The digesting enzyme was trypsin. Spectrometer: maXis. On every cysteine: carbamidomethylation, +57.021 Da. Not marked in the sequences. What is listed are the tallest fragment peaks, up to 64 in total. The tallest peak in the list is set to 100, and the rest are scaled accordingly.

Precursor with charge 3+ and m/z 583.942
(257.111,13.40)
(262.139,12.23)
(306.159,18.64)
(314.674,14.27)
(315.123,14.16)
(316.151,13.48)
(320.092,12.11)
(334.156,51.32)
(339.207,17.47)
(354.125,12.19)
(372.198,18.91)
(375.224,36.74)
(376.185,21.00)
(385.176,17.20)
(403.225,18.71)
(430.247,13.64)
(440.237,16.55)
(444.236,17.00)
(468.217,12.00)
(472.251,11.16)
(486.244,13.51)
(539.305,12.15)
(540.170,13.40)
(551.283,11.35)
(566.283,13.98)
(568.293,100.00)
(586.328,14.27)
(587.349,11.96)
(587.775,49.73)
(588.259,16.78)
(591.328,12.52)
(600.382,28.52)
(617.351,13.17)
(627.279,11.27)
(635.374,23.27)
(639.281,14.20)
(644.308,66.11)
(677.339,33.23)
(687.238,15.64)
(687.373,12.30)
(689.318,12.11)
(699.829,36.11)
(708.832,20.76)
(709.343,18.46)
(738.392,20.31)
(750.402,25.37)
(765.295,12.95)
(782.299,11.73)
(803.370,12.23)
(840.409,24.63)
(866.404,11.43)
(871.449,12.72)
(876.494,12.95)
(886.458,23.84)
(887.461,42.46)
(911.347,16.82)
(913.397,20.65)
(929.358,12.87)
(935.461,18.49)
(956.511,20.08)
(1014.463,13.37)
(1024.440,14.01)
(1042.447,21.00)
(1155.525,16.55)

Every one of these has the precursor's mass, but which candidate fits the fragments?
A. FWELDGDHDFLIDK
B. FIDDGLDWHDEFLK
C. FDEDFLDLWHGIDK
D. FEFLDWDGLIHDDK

Answer: A
Matched fragment ions of the b and y series: 10 for A, 1 for B, 2 for C and 1 for D.

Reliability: 0.99
Interpreted peaks: 262.139 (y2), 375.224 (y3), 635.374 (y5), 750.402 (y6), 887.461 (y7), 444.236 (y7^2), 587.775 (y10^2), 644.308 (y11^2), 708.832 (y12^2), 334.156 (b2), 699.829 (y12-H2O^2), 316.151 (b2-H2O), 306.159 (a2), 376.185 (int. DFL)